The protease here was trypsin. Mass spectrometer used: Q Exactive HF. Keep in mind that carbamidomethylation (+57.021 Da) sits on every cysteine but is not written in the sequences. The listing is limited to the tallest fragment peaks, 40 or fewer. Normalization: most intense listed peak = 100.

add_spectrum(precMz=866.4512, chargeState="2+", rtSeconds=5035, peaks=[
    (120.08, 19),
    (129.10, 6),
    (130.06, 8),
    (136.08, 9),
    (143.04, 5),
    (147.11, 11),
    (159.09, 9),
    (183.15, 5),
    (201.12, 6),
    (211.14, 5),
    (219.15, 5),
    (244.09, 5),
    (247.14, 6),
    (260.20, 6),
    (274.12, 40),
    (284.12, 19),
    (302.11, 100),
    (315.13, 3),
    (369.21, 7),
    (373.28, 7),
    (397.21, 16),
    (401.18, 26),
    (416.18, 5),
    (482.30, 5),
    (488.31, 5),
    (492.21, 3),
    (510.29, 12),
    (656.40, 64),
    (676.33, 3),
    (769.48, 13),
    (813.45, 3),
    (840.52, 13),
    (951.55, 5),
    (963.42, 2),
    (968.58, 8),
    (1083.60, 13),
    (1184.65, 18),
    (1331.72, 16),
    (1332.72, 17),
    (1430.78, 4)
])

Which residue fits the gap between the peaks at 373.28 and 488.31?
gap=115.03; residue=aspartate (D); residue mass=115.03

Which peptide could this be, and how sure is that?
DWVFTDQALPADLIK
Probability correct: 99%
Also possible: none found

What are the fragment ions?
{"y(1) +K": 147.11, "y(2) +I": 260.20, "y(3) +L": 373.28, "y(4) +D": 488.31, "y(6) +PA": 656.40, "y(7) +L": 769.48, "y(8) +A": 840.52, "y(9) +Q": 968.58, "y(10) +D": 1083.60, "y(11) +T": 1184.65, "y(12) +F": 1331.72, "y(13) +V": 1430.78, "b(2) +DW": 302.11, "b(3) +V": 401.18, "b(8)": 963.42, "y(1)-H2O": 129.10, "y(9)-NH3": 951.55, "a(2)": 274.12, "int(LP-CO)": 183.15, "int(LP)": 211.14, "int(VF-CO)": 219.15, "int(DQ)": 244.09, "int(VF)": 247.14, "int(PAD)": 284.12, "int(DQA)": 315.13, "int(LPAD)": 397.21, "int(TDQA)": 416.18, "int(FTDQ)": 492.21, "int(PADLI)": 510.29, "F immonium": 120.08, "W immonium": 159.09, "y(12) iso1": 1332.72}

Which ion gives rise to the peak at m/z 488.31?
At m/z 488.31 the ion is y(4), which denotes the last 4 residues (DLIK), charge 1+.

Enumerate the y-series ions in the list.
y1, y2, y3, y4, y6, y7, y8, y9, y10, y11, y12 and y13.

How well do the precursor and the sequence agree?
Calculation gives m/z 866.4512, hence an error of -0.1 ppm.

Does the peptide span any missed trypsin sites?
No missed sites.